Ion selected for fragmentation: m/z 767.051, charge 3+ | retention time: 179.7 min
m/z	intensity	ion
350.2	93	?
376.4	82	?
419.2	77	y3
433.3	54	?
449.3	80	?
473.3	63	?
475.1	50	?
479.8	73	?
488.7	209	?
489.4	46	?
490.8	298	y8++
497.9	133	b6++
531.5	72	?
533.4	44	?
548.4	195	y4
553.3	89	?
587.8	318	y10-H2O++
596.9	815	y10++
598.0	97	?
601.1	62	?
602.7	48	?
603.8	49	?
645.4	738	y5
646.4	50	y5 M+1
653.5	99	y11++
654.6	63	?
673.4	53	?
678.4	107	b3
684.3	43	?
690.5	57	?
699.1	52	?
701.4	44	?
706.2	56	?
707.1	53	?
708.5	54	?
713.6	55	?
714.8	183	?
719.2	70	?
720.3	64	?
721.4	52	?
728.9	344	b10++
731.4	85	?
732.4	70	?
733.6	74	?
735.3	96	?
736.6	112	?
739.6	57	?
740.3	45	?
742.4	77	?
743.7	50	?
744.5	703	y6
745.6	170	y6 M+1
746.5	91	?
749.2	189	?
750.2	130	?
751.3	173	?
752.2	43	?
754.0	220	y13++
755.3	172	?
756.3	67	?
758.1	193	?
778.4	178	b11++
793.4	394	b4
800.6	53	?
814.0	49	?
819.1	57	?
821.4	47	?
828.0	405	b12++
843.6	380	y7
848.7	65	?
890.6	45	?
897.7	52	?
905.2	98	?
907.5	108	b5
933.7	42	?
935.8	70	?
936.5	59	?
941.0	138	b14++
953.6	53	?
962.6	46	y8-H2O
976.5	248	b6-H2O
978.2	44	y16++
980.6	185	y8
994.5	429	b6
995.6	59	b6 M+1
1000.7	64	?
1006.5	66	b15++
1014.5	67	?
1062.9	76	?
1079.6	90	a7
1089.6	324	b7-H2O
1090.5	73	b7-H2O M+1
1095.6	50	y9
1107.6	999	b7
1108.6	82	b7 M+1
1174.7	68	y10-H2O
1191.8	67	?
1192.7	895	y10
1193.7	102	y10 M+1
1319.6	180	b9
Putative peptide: (tmt)-DFWDNSIPDHVVPEMLR (0.99)
PTMs: a TMT 6/10/11-plex tag on the N-terminus | Formula: C101[13C]4H156N25[15N]O30S | Calculated monoisotopic mass: 2298.1306 Da | Explained intensity: 67% | Bond coverage: 14 of 16 | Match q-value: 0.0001 | Protein's organism: Homo sapiens | Residues the ladder does not order: F2-W3, L16-R17

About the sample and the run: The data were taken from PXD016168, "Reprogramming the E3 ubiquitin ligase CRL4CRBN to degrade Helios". Species: Homo sapiens. Enzyme: trypsin. Fragmentation was carried out by CID, with Orbitrap Fusion Lumos as the instrument. Fragment tolerance: 0.5 m/z.